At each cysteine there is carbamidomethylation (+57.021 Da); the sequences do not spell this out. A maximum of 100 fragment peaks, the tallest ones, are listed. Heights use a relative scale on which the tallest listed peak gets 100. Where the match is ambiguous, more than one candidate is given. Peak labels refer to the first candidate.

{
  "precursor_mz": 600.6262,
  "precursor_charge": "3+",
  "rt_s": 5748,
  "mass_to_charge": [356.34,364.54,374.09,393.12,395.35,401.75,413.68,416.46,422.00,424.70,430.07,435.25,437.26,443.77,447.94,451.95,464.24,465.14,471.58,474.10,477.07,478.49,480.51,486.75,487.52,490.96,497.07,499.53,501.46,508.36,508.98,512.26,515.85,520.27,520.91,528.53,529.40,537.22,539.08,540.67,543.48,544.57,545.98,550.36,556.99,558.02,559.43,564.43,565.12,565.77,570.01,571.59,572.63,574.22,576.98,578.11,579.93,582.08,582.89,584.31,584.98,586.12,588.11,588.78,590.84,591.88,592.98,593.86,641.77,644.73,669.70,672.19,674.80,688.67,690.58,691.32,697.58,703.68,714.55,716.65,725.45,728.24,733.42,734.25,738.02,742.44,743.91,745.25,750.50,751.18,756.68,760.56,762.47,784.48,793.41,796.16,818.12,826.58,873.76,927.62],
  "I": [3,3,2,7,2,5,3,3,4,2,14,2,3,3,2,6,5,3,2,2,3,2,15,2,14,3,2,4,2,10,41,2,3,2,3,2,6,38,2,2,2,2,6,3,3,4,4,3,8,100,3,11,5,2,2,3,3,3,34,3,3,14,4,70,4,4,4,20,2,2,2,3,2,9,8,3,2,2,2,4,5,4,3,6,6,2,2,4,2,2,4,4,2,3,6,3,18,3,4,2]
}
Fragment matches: 487.52 b8++, 818.12 b13++
Hits:
1. QFLEELLTTQCDRF - 45%
Precursor neutral mass: 1798.857 Da

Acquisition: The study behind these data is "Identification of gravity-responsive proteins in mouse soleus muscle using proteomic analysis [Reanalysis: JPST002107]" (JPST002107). Sampled organism(s): Mus musculus. Recorded for this sample: strain: C57BL/6J; material: soleus muscle; treatment: hypergravity. Proteins were digested with trypsin. Instrument for these spectra: LTQ Orbitrap Elite. Fragments were measured at unit resolution, so match them within 0.5 m/z.